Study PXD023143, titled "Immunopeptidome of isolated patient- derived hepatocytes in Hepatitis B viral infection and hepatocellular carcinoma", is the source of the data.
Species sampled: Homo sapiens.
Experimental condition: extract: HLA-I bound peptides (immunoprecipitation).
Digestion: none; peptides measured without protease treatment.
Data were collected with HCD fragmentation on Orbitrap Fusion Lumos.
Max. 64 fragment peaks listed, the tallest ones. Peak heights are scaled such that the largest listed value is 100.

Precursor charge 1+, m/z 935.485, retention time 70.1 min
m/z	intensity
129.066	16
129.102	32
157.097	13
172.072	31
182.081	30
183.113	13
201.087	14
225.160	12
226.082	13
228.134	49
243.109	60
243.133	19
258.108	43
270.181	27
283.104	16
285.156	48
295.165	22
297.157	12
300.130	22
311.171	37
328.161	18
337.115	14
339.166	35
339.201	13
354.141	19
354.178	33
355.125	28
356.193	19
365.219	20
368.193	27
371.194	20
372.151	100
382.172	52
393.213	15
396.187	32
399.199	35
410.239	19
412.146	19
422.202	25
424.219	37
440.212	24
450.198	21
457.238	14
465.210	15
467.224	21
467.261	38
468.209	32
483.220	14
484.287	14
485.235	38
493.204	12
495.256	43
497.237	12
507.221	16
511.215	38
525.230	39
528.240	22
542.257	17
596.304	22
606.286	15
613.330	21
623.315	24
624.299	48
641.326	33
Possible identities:
#1 GVINGAELY: 85%
#2 VNNLAEIY: 10%
The fragments do not clearly separate these candidates.
Mods: none | Formula: C42H66N10O14 | Monoisotopic mass: 934.4760 Da | Bonds covered: 4 of 8 | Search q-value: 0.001 | From protein: SWI/SNF-related matrix-associated actin-dependent regulator of chromatin subfamily A member 2 (SMARCA2, P51531) | Protein positions: 1038-1046 | Taxon: Homo sapiens
Assignments, assuming the first: 129.102 a2 | 157.097 b2 | 182.081 y1 | 270.181 b3 | 295.165 y2 | 424.219 b5-NH3 | 495.256 b6-NH3 | 613.330 a7 | 623.315 b7-H2O | 624.299 b7-NH3 | 641.326 b7